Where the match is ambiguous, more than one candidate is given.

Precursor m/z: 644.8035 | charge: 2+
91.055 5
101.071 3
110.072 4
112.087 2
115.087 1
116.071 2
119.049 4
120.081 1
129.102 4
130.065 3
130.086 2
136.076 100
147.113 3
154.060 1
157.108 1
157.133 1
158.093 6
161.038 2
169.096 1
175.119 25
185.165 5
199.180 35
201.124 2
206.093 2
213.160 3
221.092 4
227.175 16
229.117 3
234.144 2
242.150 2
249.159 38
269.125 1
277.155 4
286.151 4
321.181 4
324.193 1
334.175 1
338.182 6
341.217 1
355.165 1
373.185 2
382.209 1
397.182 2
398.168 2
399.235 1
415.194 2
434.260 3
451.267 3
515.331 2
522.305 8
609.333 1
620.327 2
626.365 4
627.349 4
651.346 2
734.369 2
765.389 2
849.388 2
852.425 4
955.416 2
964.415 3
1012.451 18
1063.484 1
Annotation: y1 +R (175.119) | y2 +Y (338.182) | y3 +I (451.267) | y4 +A (522.305) | y5 +E (651.346) | y6 +N (765.389) | y7 +S (852.425) | y9 +GC (1012.451) | b2 +LY (277.155) | b3 +G (334.175) | y1-H2O (157.108) | y1-NH3 (158.093) | a2 (249.159) | int. GC (161.038) | int. YG (221.092) | imm R-NH3 (112.087) | imm Y (136.076)
Putative peptide: LYGCSNEAIYR
Posterior probability: 0.99
Close rivals: none
Mods: none
Elemental formula: C56H85N15O18S
Calculated mass: 1287.5918 Da
Precursor mass error: +0.5 ppm
Matched intensity: 60%
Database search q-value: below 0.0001
From protein: UDP-N-acetylmuramoylalanine--D-glutamate ligase (murD, A0A0B6AVF9)
Observed mass: 1287.592 Da
Likely interfering peptide: LLVDDNGELSSK, charge 2, m/z 645.33; its peaks: y1 (147.113) | b2 (227.175) | y2 (234.144) | y4 (434.260) | y6 (620.327) | y7 (734.369) | y9 (964.415) | y10 (1063.484)

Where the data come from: Source organism: Priestia megaterium NBRC 15308 = ATCC 14581. Sample details: strain: NBRC 15308 (ATCC 14581). Enzyme used for proteolysis: trypsin. Data were collected on Q Exactive.